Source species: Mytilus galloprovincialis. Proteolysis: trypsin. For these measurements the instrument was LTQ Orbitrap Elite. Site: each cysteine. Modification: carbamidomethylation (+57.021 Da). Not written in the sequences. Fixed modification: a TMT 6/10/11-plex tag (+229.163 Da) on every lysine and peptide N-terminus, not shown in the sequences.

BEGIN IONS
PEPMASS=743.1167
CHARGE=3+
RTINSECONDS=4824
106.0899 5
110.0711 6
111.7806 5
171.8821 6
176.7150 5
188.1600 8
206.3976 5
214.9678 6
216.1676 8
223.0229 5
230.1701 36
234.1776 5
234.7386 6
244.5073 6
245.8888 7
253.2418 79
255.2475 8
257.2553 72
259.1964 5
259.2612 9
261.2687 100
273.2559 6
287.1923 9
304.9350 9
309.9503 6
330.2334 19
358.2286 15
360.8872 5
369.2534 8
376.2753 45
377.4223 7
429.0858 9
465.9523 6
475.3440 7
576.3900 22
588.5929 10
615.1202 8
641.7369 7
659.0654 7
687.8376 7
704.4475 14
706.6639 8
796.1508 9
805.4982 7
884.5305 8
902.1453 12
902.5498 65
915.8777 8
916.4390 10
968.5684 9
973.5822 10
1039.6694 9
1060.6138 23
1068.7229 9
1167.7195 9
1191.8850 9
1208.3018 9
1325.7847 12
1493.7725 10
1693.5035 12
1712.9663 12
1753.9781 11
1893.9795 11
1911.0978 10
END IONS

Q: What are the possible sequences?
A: {"GAPNKLQSAPTQTVK": "99%"}

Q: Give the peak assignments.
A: {"y1+": 376.2753, "y2+": 475.3440, "y3+": 576.3900, "y4+": 704.4475, "y5+": 805.4982, "y6+": 902.5498, "y7+": 973.5822, "y8+": 1060.6138, "b1+": 287.1923, "b2+": 358.2286, "b6+": 1039.6694, "b7+": 1167.7195, "b9+": 1325.7847, "y6-H2O+": 884.5305, "a1+": 259.1964, "a2+": 330.2334, "intact tag": 230.1701}